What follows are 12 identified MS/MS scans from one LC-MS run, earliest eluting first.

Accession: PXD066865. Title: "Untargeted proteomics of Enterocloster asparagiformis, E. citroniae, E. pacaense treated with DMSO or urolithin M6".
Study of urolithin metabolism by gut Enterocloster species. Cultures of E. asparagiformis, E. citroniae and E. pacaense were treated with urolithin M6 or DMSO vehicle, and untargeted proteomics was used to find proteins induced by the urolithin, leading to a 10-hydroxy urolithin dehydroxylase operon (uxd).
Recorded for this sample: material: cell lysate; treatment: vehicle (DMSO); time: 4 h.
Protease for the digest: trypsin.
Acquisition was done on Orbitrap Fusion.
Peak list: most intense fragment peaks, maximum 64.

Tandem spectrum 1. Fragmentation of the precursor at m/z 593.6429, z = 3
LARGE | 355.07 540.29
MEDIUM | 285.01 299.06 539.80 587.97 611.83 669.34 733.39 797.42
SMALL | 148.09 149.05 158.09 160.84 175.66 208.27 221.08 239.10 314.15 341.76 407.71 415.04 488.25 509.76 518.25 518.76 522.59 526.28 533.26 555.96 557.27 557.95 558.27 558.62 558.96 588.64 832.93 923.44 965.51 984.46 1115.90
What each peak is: {"y(9)+": 965.51, "y(11)++ +TR": 611.83, "y(12)++ +D": 669.34, "y(13)++ +K": 733.39, "y(14)++ +Q": 797.42, "y(15)++ +A": 832.93, "b(3)+ +NAQ": 314.15, "b(5)+ +KD": 557.27, "b(7)++ +TR": 407.71, "a(2)+": 158.09, "prec-NH3+++": 587.97}
Candidate peptides:
1. NAQKDTRPSATLSYAR (confidence 90%)
PTMs: none; Precursor error: -0.1 ppm; Intensity explained: 26%; Order not fixed by the main ion series: T6-R7, P8-R16

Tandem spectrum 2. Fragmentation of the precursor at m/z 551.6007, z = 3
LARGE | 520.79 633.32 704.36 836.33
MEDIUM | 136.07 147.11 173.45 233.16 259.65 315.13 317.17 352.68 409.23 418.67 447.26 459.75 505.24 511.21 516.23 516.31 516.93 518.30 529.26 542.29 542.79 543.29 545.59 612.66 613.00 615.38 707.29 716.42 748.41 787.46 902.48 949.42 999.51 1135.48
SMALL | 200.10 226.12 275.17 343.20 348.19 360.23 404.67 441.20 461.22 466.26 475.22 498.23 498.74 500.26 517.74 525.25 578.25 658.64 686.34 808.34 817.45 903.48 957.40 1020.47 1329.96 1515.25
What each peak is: {"y(1)+ +K": 147.11, "y(3)+ +GR": 360.23, "y(4)+ +S": 447.26, "y(5)+ +A": 518.30, "y(5)++": 259.65, "y(6)+ +D": 633.32, "y(6)++": 317.17, "y(7)+ +A": 704.36, "y(7)++": 352.68, "y(8)+ +I": 817.45, "y(8)++": 409.23, "b(4)+": 578.25, "b(5)+ +E": 707.29, "b(6)+ +E": 836.33, "b(6)++": 418.67, "b(7)+ +I": 949.42, "b(7)++": 475.22, "b(9)+ +AD": 1135.48, "y(3)-NH3+": 343.20, "y(10)-H2O++": 529.26, "a(6)+": 808.34, "prec-H2O+++": 545.59, "immonium Y": 136.07}
Candidate peptides:
1. YREEEEIADASGRK (confidence 99%)
PTMs: none; Precursor error: +0.1 ppm; Intensity explained: 50%; Order not fixed by the main ion series: Y1-E4, G12-R13

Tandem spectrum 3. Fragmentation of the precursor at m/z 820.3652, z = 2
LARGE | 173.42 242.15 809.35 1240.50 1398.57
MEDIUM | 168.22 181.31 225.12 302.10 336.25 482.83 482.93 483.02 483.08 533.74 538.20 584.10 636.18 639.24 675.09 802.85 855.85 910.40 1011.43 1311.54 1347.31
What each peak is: {"y(4)+": 538.20, "y(5)+ +T": 639.24, "y(7)+ +GL": 809.35, "y(8)+ +T": 910.40, "y(9)+ +T": 1011.43, "y(11)+ +ND": 1240.50, "y(12)+ +A": 1311.54, "y(13)+ +S": 1398.57, "b(2)+ +LQ": 242.15, "b(2)-NH3+": 225.12}
Candidate peptides:
1. LQSANDTTGLTDSC[+58.0055]R (confidence 90%)

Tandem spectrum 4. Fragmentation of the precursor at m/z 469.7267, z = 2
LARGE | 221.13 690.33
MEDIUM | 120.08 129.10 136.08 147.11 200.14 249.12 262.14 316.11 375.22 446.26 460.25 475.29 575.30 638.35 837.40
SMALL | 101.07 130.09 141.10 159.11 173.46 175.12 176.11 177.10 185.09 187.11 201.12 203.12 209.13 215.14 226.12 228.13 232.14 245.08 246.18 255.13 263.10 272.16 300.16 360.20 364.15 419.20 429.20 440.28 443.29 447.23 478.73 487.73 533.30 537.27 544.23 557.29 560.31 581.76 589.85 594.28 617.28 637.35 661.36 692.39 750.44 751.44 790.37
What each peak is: {"y(1)+ +K": 147.11, "y(2)+ +D": 262.14, "y(3)+ +L": 375.22, "y(4)+ +A": 446.26, "y(5)+ +E": 575.30, "y(6)+ +D": 690.33, "y(7)+ +F": 837.40, "y(7)++": 419.20, "b(2)+ +TF": 249.12, "b(3)+ +D": 364.15, "y(1)-H2O+": 129.10, "y(1)-NH3+": 130.09, "y(5)-H2O+": 557.29, "a(2)+": 221.13, "internal DE": 245.08, "internal FD": 263.10, "internal ALD": 300.16, "internal DEA": 316.11, "internal DEAL": 429.20, "immonium F": 120.08}
Candidate peptides:
1. TFDEALDK (confidence 99%)
PTMs: none; Precursor error: -0.5 ppm; Intensity explained: 65%; Order not fixed by the main ion series: none

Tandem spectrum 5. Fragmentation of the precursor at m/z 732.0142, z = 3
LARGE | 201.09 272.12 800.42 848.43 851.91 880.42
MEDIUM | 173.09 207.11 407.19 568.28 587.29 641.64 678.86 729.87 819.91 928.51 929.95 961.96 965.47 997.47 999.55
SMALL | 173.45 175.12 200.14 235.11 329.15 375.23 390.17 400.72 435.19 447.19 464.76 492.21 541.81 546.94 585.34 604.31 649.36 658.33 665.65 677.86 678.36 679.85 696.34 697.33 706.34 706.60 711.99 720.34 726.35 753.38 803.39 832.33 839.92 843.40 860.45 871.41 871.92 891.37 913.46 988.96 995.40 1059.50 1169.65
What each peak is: {"y(1)+ +R": 175.12, "y(3)+ +LS": 375.23, "y(5)+ +ND": 604.31, "y(7)+ +PV": 800.42, "y(7)++": 400.72, "y(8)+ +K": 928.51, "y(8)++": 464.76, "y(9)+ +A": 999.55, "y(11)+ +GI": 1169.65, "y(11)++": 585.34, "y(12)++ +Q": 649.36, "y(13)++ +C[+58.0055]": 729.87, "y(14)++ +M[+15.9949]": 803.39, "y(15)++ +P": 851.91, "y(16)++ +G": 880.42, "y(17)++ +Y": 961.96, "y(17)+++": 641.64, "y(18)++ +A": 997.47, "b(2)+ +AE": 201.09, "b(3)+ +A": 272.12, "b(4)+ +Y": 435.19, "b(5)+ +G": 492.21, "y(15)-CH4SO++": 819.91, "y(15)-NH3++": 843.40, "y(16)-CH4SO++": 848.43, "y(16)-H2O++": 871.41, "y(16)-NH3++": 871.92, "y(17)-CH4SO++": 929.95, "y(18)-CH4SO++": 965.47, "y(18)-NH3++": 988.96, "a(2)+": 173.09, "a(4)+": 407.19, "internal AK": 200.14, "internal AY-CO": 207.11, "internal AY": 235.11, "internal VND": 329.15}
Candidate peptides:
1. AEAYGPM[+15.9949]C[+58.0055]QGIAKPVNDLSR (confidence 90%)

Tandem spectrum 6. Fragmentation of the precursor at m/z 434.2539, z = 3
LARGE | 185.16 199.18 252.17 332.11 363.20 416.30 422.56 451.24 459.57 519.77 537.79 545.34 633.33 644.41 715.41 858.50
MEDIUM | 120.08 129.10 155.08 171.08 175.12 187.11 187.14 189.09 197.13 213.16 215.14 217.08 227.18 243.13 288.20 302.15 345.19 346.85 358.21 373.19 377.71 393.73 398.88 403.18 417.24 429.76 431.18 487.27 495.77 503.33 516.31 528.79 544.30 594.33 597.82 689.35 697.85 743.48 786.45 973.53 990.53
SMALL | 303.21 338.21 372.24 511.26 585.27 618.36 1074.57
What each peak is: {"y(2)+ +RK": 303.21, "y(3)+ +I": 416.30, "y(4)+ +E": 545.34, "y(5)+ +V": 644.41, "y(6)+ +V": 743.48, "y(6)++": 372.24, "y(7)+ +D": 858.50, "y(7)++": 429.76, "y(8)+ +D": 973.53, "y(8)++": 487.27, "y(9)+ +T": 1074.57, "y(9)++": 537.79, "y(10)++ +I": 594.33, "b(2)+ +LI": 227.18, "y(1)-H2O+": 129.10, "y(9)-H2O++": 528.79, "a(2)+": 199.18, "internal TDD": 332.11, "internal TDDV": 431.18}
Candidate peptides:
1. LITDDVVEIRK (confidence 99%)
PTMs: none; Precursor error: +0.0 ppm; Intensity explained: 40%; Order not fixed by the main ion series: R10-K11

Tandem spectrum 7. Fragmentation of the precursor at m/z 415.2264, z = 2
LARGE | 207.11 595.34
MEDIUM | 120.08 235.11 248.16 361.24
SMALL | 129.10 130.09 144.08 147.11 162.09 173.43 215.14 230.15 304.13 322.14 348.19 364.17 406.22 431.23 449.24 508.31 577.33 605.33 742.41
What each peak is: {"y(1)+ +K": 147.11, "y(2)+ +T": 248.16, "y(3)+ +I": 361.24, "y(4)+ +F": 508.31, "y(5)+ +S": 595.34, "y(6)+ +F": 742.41, "b(2)+ +SF": 235.11, "b(3)+ +S": 322.14, "y(1)-H2O+": 129.10, "y(1)-NH3+": 130.09, "y(2)-H2O+": 230.15, "y(5)-H2O+": 577.33, "b(3)-H2O+": 304.13, "a(2)+": 207.11, "prec-H2O++": 406.22, "internal IT": 215.14, "internal SFI": 348.19, "internal SFIT": 449.24, "immonium F": 120.08}
Candidate peptides:
1. SFSFITK (confidence 99%)
PTMs: none; Precursor error: +0.1 ppm; Intensity explained: 95%; Order not fixed by the main ion series: none

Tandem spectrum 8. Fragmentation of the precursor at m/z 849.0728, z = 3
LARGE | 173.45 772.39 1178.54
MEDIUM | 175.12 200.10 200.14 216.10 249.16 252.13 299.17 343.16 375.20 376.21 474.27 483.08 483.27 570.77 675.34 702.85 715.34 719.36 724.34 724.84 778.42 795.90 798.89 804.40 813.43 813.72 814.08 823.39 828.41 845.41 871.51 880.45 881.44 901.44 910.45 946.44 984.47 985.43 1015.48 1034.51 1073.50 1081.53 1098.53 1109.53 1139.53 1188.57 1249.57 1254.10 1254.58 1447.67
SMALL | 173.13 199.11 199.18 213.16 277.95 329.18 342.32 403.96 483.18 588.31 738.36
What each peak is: {"y(1)+ +R": 175.12, "y(3)+ +EA": 375.20, "y(4)+ +V": 474.27, "y(5)+ +N": 588.31, "y(6)+ +S": 675.34, "y(7)+ +P": 772.39, "y(8)+ +E": 901.44, "y(9)+ +N": 1015.48, "y(10)+ +Y": 1178.54, "y(11)+ +A": 1249.57, "y(13)+ +PT": 1447.67, "y(13)++": 724.34, "b(9)+": 1098.53, "y(13)-H2O++": 715.34, "internal NVE": 343.16, "y(13)++ M+1": 724.84}
Candidate peptides:
1. AM(+15.99)KNVFDYLPTAYNEPSNVEAR (confidence 99%)
PTMs: oxidation on M2; Precursor error: +0.4 ppm; Intensity explained: 41%; Order not fixed by the main ion series: A1-L9, P10-T11, E20-A21

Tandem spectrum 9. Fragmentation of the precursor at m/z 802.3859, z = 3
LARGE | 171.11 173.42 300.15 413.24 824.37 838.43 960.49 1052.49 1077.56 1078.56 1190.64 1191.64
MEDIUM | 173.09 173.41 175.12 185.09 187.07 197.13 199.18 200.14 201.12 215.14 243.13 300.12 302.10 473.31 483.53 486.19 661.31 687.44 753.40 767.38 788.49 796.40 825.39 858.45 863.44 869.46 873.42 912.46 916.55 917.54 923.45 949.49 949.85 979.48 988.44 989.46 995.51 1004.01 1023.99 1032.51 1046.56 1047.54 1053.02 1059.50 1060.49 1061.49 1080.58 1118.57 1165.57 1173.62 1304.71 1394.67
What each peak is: {"y(1)+ +R": 175.12, "y(5)+": 661.31, "y(6)+ +Y": 824.37, "y(7)+ +V": 923.45, "y(8)+ +E": 1052.49, "y(9)+ +I": 1165.57, "y(11)+ +TQ": 1394.67, "y(14)++ +PAL": 838.43, "y(16)++ +PF": 960.49, "y(17)++ +S": 1004.01, "b(2)+ +AD": 187.07, "b(3)+ +D": 302.10, "b(5)+ +PS": 486.19, "internal DPS": 300.12}
Candidate peptides:
1. ADDPSPFPALTQIEVYGYEHR (confidence 99%)
PTMs: none; Precursor error: +1.0 ppm; Intensity explained: 24%; Order not fixed by the main ion series: A1-D2, P6-F7, P8-L10, T11-Q12, G17-H20

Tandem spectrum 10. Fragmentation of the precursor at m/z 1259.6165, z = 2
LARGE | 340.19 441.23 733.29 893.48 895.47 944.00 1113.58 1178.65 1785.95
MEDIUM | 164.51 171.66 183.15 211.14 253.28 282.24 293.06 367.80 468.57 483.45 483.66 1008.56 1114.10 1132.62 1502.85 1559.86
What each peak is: {"y(8)+": 895.47, "y(9)+ +I": 1008.56, "y(11)+ +GL": 1178.65, "y(14)+ +PNI": 1502.85, "y(15)+ +G": 1559.86, "y(17)+ +PE": 1785.95, "y(17)++": 893.48, "y(18)++ +T": 944.00, "y(21)++ +PIE": 1113.58, "b(2)+ +MC[+58.0055]": 293.06, "b(6)+": 733.29, "internal PI-CO": 183.15, "internal PI": 211.14, "internal PIE": 340.19, "internal PIET": 441.23}
Candidate peptides:
1. MC[+58.0055]PIETPEGPNIGLINSLATYAR (confidence 90%)

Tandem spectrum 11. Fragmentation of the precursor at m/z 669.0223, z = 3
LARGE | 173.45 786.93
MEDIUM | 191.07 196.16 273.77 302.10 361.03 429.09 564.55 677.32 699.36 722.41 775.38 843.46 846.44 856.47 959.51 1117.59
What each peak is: {"y(2)+ +GD": 191.07, "y(7)+": 775.38, "b(7)+": 699.36, "b(8)+ +F": 846.44, "b(9)+ +L": 959.51, "b(11)+ +SA": 1117.59, "b(15)++": 786.93, "b(16)++ +L": 843.46, "y(3)-H2O+": 302.10}
Candidate peptides:
1. VKGDDLAFLSALKDVLEGD (confidence 90%)
PTMs: none; Precursor error: +1.8 ppm; Intensity explained: 50%; Order not fixed by the main ion series: V1-A7, S10-A11, K13-V15, G18-D19

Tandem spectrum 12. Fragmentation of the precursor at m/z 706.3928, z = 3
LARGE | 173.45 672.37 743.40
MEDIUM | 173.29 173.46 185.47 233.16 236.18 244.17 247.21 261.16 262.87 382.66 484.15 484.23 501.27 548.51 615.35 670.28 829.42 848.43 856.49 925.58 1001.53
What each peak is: {"y(2)+ +PK": 244.17, "y(6)+": 615.35, "y(7)+ +G": 672.37, "y(8)+ +A": 743.40, "y(9)+ +I": 856.49, "b(2)+ +IF": 261.16, "a(2)+": 233.16}
Candidate peptides:
1. IFPALTVYENLIAGSLGNPK (confidence 90%)
PTMs: none; Precursor error: -0.1 ppm; Intensity explained: 44%; Order not fixed by the main ion series: I1-F2, P3-L11, S15-N18, P19-K20